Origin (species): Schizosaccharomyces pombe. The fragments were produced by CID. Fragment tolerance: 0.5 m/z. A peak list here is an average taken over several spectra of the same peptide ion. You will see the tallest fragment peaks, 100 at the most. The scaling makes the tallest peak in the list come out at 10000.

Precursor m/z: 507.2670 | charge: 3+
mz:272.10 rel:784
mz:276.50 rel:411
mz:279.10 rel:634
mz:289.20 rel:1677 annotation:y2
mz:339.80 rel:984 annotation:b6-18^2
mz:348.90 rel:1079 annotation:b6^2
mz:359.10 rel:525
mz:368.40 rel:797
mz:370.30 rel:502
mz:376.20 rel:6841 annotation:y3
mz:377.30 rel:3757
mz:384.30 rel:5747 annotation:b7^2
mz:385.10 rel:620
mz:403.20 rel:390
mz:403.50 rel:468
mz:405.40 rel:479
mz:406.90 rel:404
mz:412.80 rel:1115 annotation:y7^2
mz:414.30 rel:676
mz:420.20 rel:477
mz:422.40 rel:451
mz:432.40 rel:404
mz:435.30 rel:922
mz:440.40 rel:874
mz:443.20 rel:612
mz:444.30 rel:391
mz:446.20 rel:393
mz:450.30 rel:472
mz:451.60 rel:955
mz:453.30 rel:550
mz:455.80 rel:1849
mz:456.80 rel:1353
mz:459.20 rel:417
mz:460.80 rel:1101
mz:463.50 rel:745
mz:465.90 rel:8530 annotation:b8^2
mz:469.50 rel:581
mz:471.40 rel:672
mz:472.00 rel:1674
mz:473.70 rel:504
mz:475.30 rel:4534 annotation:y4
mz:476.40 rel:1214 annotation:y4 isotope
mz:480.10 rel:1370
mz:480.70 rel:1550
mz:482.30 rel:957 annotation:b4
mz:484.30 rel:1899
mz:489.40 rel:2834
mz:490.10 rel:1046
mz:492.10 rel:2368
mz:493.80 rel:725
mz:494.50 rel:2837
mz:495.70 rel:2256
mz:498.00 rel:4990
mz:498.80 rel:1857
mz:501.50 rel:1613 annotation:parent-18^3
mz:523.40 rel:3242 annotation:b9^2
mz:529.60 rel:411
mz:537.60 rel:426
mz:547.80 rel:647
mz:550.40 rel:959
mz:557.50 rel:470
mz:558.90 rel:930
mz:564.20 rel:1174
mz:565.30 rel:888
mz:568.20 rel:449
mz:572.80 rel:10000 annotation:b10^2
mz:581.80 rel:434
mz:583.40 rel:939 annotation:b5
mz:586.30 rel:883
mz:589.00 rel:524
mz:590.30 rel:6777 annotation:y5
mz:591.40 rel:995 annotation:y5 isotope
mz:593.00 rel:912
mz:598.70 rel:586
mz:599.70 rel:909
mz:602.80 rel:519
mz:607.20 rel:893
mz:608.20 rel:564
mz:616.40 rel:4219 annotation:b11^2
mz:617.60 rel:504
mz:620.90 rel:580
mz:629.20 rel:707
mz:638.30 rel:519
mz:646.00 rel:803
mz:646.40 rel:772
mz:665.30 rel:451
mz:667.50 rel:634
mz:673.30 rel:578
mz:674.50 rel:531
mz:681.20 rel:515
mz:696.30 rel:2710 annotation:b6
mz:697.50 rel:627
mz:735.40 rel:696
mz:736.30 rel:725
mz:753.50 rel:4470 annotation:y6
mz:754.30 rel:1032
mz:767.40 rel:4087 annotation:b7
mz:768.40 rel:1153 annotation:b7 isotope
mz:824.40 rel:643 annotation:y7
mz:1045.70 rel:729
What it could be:
1) DRPITLAYDVSNR - 0.99
Modified residues: none | Calculated mass: 1518.7791 Da | Intensity explained: 50% | Bond coverage: 8 of 12 | Protein's organism: Schizosaccharomyces pombe